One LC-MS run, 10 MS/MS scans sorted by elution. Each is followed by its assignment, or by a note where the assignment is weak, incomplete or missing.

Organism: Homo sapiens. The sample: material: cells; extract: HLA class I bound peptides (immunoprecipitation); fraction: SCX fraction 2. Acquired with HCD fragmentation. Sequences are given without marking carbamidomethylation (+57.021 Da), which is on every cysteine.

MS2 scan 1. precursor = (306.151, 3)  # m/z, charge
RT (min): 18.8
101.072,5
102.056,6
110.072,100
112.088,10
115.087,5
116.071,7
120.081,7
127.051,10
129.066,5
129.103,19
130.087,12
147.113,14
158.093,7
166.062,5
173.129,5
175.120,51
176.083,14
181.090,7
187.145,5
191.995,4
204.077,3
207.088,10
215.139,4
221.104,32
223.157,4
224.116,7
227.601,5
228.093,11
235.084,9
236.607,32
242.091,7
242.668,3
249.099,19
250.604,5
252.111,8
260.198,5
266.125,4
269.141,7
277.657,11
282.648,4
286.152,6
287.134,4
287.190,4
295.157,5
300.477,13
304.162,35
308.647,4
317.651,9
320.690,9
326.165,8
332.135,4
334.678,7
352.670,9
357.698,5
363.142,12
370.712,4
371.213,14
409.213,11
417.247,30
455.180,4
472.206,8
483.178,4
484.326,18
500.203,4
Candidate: (-17.03)-QHNHLER
Confidence: 98%
Bond coverage: 5 of 6 | Source protein: Oxysterol-binding protein 1 (OSBP, P22059) | Observed mass: 915.431 Da
Explained peaks: Q immonium (101.072); E immonium (102.056); H immonium (110.072); R-NH3 immonium (112.088); y1-NH3 (158.093); y1 (175.120); a2 (221.104); internal HN-CO (224.116); b4-NH3++ (242.091); b2 (249.099); b4++ (250.604); internal HN (252.111); y4-NH3++ (269.141); y4++ (277.657); y2-H2O (286.152); y2-NH3 (287.134); parent-NH3+++ (300.477); y2 (304.162); y5-NH3++ (326.165); y5++ (334.678); b3 (363.142); y3 (417.247); a4 (472.206); b4-NH3 (483.178); b4 (500.203)

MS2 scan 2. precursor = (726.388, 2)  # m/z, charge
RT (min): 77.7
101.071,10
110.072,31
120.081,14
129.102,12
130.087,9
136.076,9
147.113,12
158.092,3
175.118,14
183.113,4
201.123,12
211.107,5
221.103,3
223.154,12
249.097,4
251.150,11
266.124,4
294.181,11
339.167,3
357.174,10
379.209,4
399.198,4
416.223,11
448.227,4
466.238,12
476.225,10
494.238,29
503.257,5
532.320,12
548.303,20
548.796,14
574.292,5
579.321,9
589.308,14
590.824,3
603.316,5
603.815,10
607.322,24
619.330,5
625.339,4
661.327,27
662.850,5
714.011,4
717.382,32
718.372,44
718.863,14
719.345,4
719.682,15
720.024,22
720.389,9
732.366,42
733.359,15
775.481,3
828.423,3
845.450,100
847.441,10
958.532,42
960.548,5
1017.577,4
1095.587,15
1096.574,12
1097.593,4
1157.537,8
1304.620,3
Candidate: Q(+0.98)VQHILASASPSGR
Confidence: 95%
Bond coverage: 9 of 13 | Source protein: Protein transport protein Sec31A (SEC31A, O94979) | Observed mass: 1450.761 Da
Explained peaks: Q immonium (101.071); H immonium (110.072); y1-NH3 (158.092); y1 (175.118); a2 (201.123); b2-H2O (211.107); internal HI-CO (223.154); internal HI (251.150); internal QH (266.124); b3-H2O (339.167); b3 (357.174); internal QHI (379.209); y4-NH3 (399.198); y4 (416.223); a4 (466.238); b4-H2O (476.225); b4 (494.238); y5 (503.257); y11++ (548.303); y6 (574.292); a5 (579.321); b5-H2O (589.308); y12-H2O++ (603.316); y12-NH3++ (603.815); b5 (607.322); y7 (661.327); parent-H2O++ (717.382); y8 (732.366); y9-NH3 (828.423); y9 (845.450); y10 (958.532); y11 (1095.587)

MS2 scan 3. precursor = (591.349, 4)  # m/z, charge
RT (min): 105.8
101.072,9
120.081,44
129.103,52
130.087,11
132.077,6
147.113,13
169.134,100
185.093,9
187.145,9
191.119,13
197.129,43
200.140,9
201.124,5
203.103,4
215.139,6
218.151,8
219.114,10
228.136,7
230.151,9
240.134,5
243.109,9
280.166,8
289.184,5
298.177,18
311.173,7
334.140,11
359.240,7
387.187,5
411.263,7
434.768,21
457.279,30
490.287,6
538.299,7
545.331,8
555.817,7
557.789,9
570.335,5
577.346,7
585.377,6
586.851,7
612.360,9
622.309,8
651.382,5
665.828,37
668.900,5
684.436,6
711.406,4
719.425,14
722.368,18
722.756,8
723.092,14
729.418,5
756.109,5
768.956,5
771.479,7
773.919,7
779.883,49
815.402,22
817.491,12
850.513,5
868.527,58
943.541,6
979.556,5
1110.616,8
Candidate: PVTTTTKPVTIINQPSVKPAAAK
Confidence: 99%
Bond coverage: 16 of 22 | Source protein: Collagen alpha-3(VI) chain (COL6A3, P12111) | Observed mass: 2361.367 Da
Explained peaks: Q immonium (101.072); y1-H2O (129.103); y1-NH3 (130.087); y1 (147.113); a2 (169.134); internal PS (185.093); internal TI-CO (187.145); b2 (197.129); y2-H2O (200.140); y2-NH3 (201.124); internal TT (203.103); internal TI (215.139); y2 (218.151); internal IN (228.136); internal TK (230.151); internal PAA (240.134); internal NQ (243.109); b3-H2O (280.166); y3 (289.184); b3 (298.177); internal PAAA (311.173); internal PVTI (411.263); y9++ (434.768); y5 (457.279); y10-NH3++ (490.287); y16+++ (545.331); y11++ (555.817); b11++ (570.335); y6 (585.377); parent-H2O++++ (586.851); y12++ (612.360); y13++ (668.900); y7 (684.436); b7-H2O (711.406); y14++ (719.425); y21+++ (722.756); y21+++ isotope (723.092); b7 (729.418); y15++ (768.956); y8 (771.479); y16++ (817.491); y9-H2O (850.513); y9 (868.527); y10-NH3 (979.556); y11 (1110.616)

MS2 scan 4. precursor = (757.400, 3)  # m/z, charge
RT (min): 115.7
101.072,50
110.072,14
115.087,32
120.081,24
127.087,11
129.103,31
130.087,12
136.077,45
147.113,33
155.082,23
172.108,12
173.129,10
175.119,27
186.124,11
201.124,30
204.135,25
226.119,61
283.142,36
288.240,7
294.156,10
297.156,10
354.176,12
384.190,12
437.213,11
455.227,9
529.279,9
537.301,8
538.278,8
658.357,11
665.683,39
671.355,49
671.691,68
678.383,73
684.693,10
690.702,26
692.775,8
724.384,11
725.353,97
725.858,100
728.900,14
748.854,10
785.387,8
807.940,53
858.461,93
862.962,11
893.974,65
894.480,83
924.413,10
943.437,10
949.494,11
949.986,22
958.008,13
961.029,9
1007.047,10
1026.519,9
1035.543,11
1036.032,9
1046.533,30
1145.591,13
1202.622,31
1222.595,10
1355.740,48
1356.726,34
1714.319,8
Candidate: VTGPQATTGTPLVTMRPASQAGK as its M+1 isotope
Confidence: 60%
Other candidates: VTGPQ(+0.98)ATTGTPLVTMRPASQAGK (confidence 25%)
A deamidated peptide is hard to tell from a heavier isotope of the unmodified one.
Source protein: Host cell factor 1 (HCFC1, P51610) | Observed mass: 2269.178 Da (M+1 peak)
Explained peaks (best match): Q immonium (101.072); y1-H2O (129.103); y1-NH3 (130.087); y1 (147.113); a2 (173.129); y2-H2O (186.124); b2 (201.124); y2 (204.135); internal GPQ (283.142); internal PQA (297.156); internal GPQA (354.176); internal TGPQ (384.190); internal PASQA (455.227); y7 (658.357); y20+++ (671.355); y20+++ isotope (671.691); y13++ (678.383); y14++ (728.900); y16++ (807.940); y17++ (858.461); y18++ (893.974); y18++ isotope (894.480); y19-NH3++ (949.494); y19++ (958.008); y21-NH3++ (1026.519); y10 (1046.533); y11 (1145.591); y13 (1355.740)

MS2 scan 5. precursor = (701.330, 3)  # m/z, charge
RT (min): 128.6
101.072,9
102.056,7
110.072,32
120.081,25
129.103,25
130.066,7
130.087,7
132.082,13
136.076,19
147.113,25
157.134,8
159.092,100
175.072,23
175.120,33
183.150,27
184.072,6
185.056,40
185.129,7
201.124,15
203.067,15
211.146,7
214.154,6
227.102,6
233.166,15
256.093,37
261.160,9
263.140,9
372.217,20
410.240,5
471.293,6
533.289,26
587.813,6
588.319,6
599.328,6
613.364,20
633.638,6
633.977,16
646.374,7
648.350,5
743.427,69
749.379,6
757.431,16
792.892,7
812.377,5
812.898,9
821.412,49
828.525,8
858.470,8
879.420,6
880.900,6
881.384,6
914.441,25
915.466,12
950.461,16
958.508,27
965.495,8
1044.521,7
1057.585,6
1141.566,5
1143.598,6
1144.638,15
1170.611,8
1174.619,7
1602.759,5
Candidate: DSAWGTSDHSVSQPIMVQR as its M+1 isotope
Confidence: 90%
Bond coverage: 10 of 18 | Source protein: Pumilio homolog 1 (PUM1, Q14671) | Observed mass: 2100.968 Da (M+1 peak)
Explained peaks: Q immonium (101.072); H immonium (110.072); W immonium (159.092); a2 (175.072); y1 (175.120); internal PI-CO (183.150); b2-H2O (185.056); b2 (203.067); internal PI (211.146); b3-H2O (256.093); y6++ (372.217); y4 (533.289); y5 (646.374); y6 (743.427); y14++ (792.892); y15-NH3++ (812.898); y15++ (821.412); y16++ (914.441); y8 (958.508); y9 (1057.585)

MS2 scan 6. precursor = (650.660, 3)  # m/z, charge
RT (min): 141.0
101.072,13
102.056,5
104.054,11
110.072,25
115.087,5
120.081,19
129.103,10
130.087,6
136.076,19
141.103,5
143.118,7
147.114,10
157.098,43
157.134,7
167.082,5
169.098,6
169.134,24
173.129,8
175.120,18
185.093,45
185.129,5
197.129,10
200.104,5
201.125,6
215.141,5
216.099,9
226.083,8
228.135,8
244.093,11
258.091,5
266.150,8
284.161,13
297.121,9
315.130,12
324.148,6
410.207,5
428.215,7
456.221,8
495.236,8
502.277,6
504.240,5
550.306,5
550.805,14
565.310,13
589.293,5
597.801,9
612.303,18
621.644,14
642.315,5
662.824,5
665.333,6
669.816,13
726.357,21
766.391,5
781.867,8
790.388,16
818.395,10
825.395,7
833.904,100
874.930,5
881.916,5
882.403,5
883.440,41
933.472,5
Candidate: SPVSQLDCLNRDNYIR
Confidence: 90%
Bond coverage: 9 of 15 | Observed mass: 1948.958 Da
Explained peaks: Q immonium (101.072); Y immonium (136.076); a2 (157.098); b2-H2O (167.082); internal PV-CO (169.134); y1 (175.120); b2 (185.093); internal PV (197.129); internal SQ (216.099); internal LN (228.135); b3-H2O (266.150); b3 (284.161); y6-NH3++ (410.207); y4 (565.310); y14+++ (589.293); y9++ (612.303); y15+++ (621.644); y10++ (669.816); y11++ (726.357); y12-NH3++ (781.867); y12++ (790.388); y13-NH3++ (825.395); y13++ (833.904); y14-NH3++ (874.930); y14++ (883.440)

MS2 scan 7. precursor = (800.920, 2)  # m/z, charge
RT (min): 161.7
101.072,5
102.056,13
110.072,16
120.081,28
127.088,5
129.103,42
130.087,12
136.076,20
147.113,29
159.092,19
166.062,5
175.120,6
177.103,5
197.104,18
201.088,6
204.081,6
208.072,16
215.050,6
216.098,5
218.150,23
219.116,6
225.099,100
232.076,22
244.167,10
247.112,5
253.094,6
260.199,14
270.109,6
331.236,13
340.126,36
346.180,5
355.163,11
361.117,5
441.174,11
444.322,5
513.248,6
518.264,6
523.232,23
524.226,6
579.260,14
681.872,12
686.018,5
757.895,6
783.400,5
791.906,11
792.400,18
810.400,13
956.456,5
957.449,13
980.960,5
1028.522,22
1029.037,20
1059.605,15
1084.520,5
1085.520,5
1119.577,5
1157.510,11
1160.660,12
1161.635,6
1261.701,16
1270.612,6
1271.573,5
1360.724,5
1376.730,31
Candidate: SHDTTSNTLAQ(+0.98)LLAK
Confidence: 45%
Other candidates: SHDTTSN(+0.98)TLAQLLAK (confidence 40%)
Localization is not certain.
Source protein: Caveolae-associated protein 3 (CAVIN3, Q969G5) | Observed mass: 1599.825 Da
Explained peaks (best match): H immonium (110.072); y1-H2O (129.103); y1-NH3 (130.087); y1 (147.113); a2 (197.104); internal AQ(+0.98) (201.088); internal NT (216.098); y2 (218.150); b2 (225.099); internal HD (253.094); y3 (331.236); b3 (340.126); b4 (441.174); y4 (444.322); b11++ (579.260); parent-H2O++ (791.906); parent-NH3++ (792.400); y10 (1059.605); b11 (1157.510); y11 (1160.660); y12 (1261.701); y13 (1376.730)

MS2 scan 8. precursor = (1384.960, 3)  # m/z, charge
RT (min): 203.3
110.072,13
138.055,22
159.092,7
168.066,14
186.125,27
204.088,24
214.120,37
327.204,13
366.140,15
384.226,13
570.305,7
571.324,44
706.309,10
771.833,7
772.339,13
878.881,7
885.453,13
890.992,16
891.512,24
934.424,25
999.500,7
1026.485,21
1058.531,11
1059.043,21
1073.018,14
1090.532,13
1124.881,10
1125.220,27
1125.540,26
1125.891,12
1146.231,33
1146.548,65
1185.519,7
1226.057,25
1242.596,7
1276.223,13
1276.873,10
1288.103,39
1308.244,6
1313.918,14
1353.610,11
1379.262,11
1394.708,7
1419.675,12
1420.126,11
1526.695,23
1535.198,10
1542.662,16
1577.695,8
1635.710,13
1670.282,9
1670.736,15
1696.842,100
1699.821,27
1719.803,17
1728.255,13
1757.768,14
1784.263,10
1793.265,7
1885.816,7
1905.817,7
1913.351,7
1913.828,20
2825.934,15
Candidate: NVLGWQDAN(+0.98)STEFDPTTSHPVVVDMPEHNPGQMGGTMR
Confidence: 90%
Bond coverage: 15 of 37 | Source protein: CTP synthase 1 (CTPS1, P17812) | Observed mass: 4151.858 Da
Explained peaks: H immonium (110.072); W immonium (159.092); a2 (186.125); b2 (214.120); b3 (327.204); b4 (384.226); b5 (570.305); y13++ (706.309); y14++ (771.833); y16++ (878.881); y9 (934.424); y19++ (1026.485); y11 (1185.519); y35+++ (1276.223); y24++ (1288.103); y36+++ (1313.918); parent-NH3+++ (1379.262); b26++ (1420.126); y14 (1542.662); y29++ (1577.695); y31++ (1670.736); y32++ (1728.255); y35++ (1913.828)

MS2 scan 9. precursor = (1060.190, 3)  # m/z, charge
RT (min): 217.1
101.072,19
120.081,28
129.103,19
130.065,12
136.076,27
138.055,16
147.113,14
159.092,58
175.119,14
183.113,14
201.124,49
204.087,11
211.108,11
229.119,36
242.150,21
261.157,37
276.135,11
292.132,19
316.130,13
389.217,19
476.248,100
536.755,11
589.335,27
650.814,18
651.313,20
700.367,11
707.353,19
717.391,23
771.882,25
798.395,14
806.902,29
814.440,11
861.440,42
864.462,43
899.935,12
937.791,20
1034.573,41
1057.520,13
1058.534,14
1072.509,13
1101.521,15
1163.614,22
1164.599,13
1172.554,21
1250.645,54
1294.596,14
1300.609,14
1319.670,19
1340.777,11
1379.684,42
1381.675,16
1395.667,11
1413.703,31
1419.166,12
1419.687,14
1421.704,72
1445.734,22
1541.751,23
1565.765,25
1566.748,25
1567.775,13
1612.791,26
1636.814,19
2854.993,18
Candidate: EVLGSATRDQDQLQAWESEGLFQISQNK as its M+1 isotope
Confidence: 90%
Bond coverage: 19 of 27 | Source protein: UDP-N-acetylhexosamine pyrophosphorylase (UAP1, Q16222) | Observed mass: 3177.548 Da (M+1 peak)
Explained peaks: Q immonium (101.072); F immonium (120.081); y1-H2O (129.103); y1 (147.113); W immonium (159.092); a2 (201.124); b2-H2O (211.108); b2 (229.119); internal QL (242.150); y2 (261.157); internal FQ (276.135); internal WE (316.130); y3 (389.217); y4 (476.248); y5 (589.335); b12++ (650.814); b12++ isotope (651.313); y6-NH3 (700.367); b13++ (707.353); y6 (717.391); b15-NH3++ (798.395); b15++ (806.902); b8 (814.440); y7 (864.462); b16++ (899.935); y9 (1034.573); b10 (1057.520); b19++ (1072.509); y10 (1163.614); b11 (1172.554); y11 (1250.645); b12 (1300.609); y12 (1379.684); y24-NH3++ (1381.675); b13-H2O (1395.667); b13 (1413.703); b14 (1541.751); y13 (1565.765); b15 (1612.791); y14 (1636.814)

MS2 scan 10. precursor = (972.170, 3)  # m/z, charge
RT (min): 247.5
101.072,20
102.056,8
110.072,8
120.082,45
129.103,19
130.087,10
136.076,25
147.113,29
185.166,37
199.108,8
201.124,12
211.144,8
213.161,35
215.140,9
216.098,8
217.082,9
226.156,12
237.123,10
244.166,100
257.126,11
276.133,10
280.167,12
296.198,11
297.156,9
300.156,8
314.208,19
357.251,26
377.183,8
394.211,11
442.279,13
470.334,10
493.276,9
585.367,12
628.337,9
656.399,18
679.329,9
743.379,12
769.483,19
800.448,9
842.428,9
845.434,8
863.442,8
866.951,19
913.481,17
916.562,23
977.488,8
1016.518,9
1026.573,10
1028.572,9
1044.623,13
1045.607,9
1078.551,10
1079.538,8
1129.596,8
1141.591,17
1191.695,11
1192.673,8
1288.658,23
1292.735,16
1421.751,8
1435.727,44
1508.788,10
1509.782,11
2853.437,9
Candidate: VLTYSDLANTAQQSETFQFLADILPK as its M+1 isotope
Confidence: 90%
Bond coverage: 19 of 25 | Source protein: Chromatin accessibility complex protein 1 (CHRAC1, Q9NRG0) | Observed mass: 2913.488 Da (M+1 peak)
Explained peaks: Q immonium (101.072); E immonium (102.056); F immonium (120.082); y1-H2O (129.103); y1-NH3 (130.087); Y immonium (136.076); y1 (147.113); a2 (185.166); internal LP (211.144); b2 (213.161); internal LT (215.140); internal NT (216.098); internal SE (217.082); y2-H2O (226.156); y2 (244.166); internal QQ (257.126); internal FQ (276.133); b3-H2O (296.198); internal DLA (300.156); b3 (314.208); y3 (357.251); internal TFQ (377.183); y4 (470.334); y5 (585.367); y6 (656.399); b6 (679.329); y7 (769.483); b8-H2O (845.434); b8 (863.442); y8 (916.562); b9 (977.488); y9 (1044.623); b10 (1078.551); y10 (1191.695); y11 (1292.735); y12 (1421.751); y13 (1508.788); y13 isotope (1509.782)